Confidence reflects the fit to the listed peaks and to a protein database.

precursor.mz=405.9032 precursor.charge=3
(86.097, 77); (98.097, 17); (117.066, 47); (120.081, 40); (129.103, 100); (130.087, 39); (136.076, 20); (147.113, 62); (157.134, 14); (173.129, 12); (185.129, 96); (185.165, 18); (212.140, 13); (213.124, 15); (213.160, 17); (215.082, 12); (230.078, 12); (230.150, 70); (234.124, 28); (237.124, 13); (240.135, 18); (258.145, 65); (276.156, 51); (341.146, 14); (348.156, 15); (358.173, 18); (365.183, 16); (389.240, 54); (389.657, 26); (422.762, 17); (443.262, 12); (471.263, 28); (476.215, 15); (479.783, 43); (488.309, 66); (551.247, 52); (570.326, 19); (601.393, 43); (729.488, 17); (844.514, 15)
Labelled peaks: 147.113 y1 | 488.309 y4 | 601.393 y5 | 844.514 y7 | 422.762 y7^2 | 129.103 y1-H2O | 130.087 y1-NH3 | 240.135 b2-NH3 | 120.081 b2-H2O^2 | 86.097 Imm-L/I
Best candidate: QKN[Deamidated]KDLLLDK
Assignment confidence: about even, 45%
Other possibilities: Q[Deamidated]KNKDLLLDK - about even, 45%
The doubt is over which residue is modified.
Precursor neutral mass: 1214.688 Da

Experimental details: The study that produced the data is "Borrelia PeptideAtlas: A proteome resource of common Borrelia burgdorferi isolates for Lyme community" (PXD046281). The sample was prepared from Borreliella burgdorferi.